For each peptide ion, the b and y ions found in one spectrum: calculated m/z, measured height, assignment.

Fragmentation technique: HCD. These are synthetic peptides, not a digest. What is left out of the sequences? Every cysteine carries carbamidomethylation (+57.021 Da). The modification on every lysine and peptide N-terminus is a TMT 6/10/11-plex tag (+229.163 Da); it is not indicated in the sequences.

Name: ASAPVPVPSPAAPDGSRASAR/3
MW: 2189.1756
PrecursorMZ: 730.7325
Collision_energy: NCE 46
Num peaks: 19
175.119 140 y_1
246.156 10 y_2
301.207 170 b_1
333.188 30 y_3
352.694 220 y_7^2
388.239 340 b_2
404.225 90 y_4
458.733 30 y_9^2
459.276 999 b_3
494.252 20 y_10^2
556.329 250 b_4
578.297 80 y_12^2
621.813 20 y_13^2
655.398 749 b_5
670.339 70 y_14^2
704.380 80 y_7
768.400 10 y_16^2
851.519 50 b_7
916.460 20 y_9

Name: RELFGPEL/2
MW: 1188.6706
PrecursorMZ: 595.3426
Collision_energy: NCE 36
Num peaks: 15
132.102 90 y_1
358.197 300 y_3
386.271 120 b_1
388.237 170 b_4^2
415.219 130 y_4
416.748 470 b_5^2
465.274 440 b_6^2
515.314 150 b_2
529.795 999 b_7^2
562.287 50 y_5
628.398 120 b_3
675.371 30 y_6
775.466 230 b_4
832.488 559 b_5
1058.583 90 b_7

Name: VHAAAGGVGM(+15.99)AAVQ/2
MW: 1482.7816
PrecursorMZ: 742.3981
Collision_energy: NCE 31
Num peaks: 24
147.076 160 y_1
246.145 150 y_2
317.182 10 y_3
329.239 20 b_1
388.219 20 y_4
397.230 120 b_7^2
446.764 100 b_8^2
466.298 40 b_2
475.274 470 b_9^2
537.335 50 b_3
548.792 869 b_10^2
584.311 999 b_11^2
608.372 70 b_4
619.829 460 b_12^2
669.364 40 b_13^2
679.409 90 b_5
736.430 40 b_6
793.452 70 b_7
892.520 140 b_8
949.542 60 b_9
1096.577 30 b_10
1167.614 20 b_11
1238.651 50 b_12
1337.720 10 b_13

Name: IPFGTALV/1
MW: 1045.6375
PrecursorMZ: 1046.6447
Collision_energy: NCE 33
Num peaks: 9
231.170 30 y_2
343.254 999 b_1
440.307 60 b_2
607.345 10 y_6
644.397 90 b_4
704.398 450 y_7
745.445 150 b_5
816.482 200 b_6
929.566 130 b_7

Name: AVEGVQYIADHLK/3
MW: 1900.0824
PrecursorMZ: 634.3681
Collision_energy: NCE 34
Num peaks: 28
301.207 100 b_1
313.713 829 y_3^2
371.226 280 y_4^2
376.276 999 y_1
400.276 110 b_2
406.745 340 y_5^2
463.287 180 y_6^2
489.360 779 y_2
529.318 120 b_3
544.819 90 y_7^2
586.340 370 b_4
608.848 30 y_8^2
626.419 410 y_3
685.408 340 b_5
686.893 20 y_10^2
706.872 110 b_11^2
741.446 230 y_4
751.414 20 y_11^2
763.414 40 b_12^2
800.948 10 y_12^2
812.483 380 y_5
813.467 629 b_6
925.567 90 y_6
976.530 260 b_7
1088.630 50 y_7
1089.614 90 b_8
1160.651 40 b_9
1275.678 90 b_10

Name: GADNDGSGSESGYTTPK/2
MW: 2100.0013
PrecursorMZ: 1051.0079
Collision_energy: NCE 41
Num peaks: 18
287.192 170 b_1
358.229 130 b_2
376.276 300 y_1
473.256 549 b_3
473.328 999 y_2
574.376 90 y_3
587.299 110 b_4
675.424 90 y_4
702.326 460 b_5
759.347 80 b_6
846.379 70 b_7
895.509 40 y_6
903.401 90 b_8
982.541 50 y_7
990.433 50 b_9
1119.475 70 b_10
1206.507 40 b_11
1263.529 70 b_12

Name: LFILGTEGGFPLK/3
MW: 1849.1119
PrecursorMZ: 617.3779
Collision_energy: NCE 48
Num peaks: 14
293.710 110 y_3^2
343.254 500 b_1
376.276 999 y_1
489.360 519 y_2
490.323 899 b_2
586.413 589 y_3
603.407 749 b_3
716.491 230 b_4
773.512 160 b_5
790.502 20 y_5
847.524 20 y_6
874.560 30 b_6
1060.624 20 b_8
1117.646 20 b_9

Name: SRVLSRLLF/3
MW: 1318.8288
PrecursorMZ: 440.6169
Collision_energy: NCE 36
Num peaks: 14
166.086 799 y_1
237.155 599 b_2^2
279.170 150 y_2
286.690 50 b_3^2
317.202 150 b_1
343.232 150 b_4^2
386.748 300 b_5^2
464.798 150 b_6^2
521.340 100 b_7^2
548.355 100 y_4
635.388 999 y_5
748.472 799 y_6
772.488 150 b_5
847.540 500 y_7

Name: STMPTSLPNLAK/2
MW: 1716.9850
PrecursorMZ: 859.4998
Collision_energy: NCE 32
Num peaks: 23
317.202 170 b_1
376.276 490 y_1
418.250 360 b_2
447.313 210 y_2
549.290 639 b_3
560.397 90 y_3
585.358 20 y_9^2
646.343 20 b_4
650.878 10 y_10^2
674.440 40 y_4
747.391 110 b_5
771.493 999 y_5
834.423 300 b_6
884.577 100 y_6
947.507 420 b_7
971.609 110 y_7
1072.656 50 y_8
1158.603 70 b_9
1169.709 509 y_9
1271.687 50 b_10
1300.750 70 y_10
1342.724 80 b_11
1401.797 50 y_11

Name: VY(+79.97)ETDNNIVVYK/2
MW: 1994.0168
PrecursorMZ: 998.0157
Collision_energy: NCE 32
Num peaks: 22
329.239 390 b_1
376.276 679 y_1
539.339 999 y_2
572.268 170 b_2
638.407 719 y_3
701.311 210 b_3
737.476 460 y_4
802.359 80 b_4
850.560 130 y_5
917.385 509 b_5
964.603 110 y_6
1031.428 150 b_6
1078.646 350 y_7
1145.471 250 b_7
1193.673 70 y_8
1258.555 290 b_8
1294.720 120 y_9
1357.624 290 b_9
1423.763 30 y_10
1456.692 250 b_10
1619.756 110 b_11
1666.793 50 y_11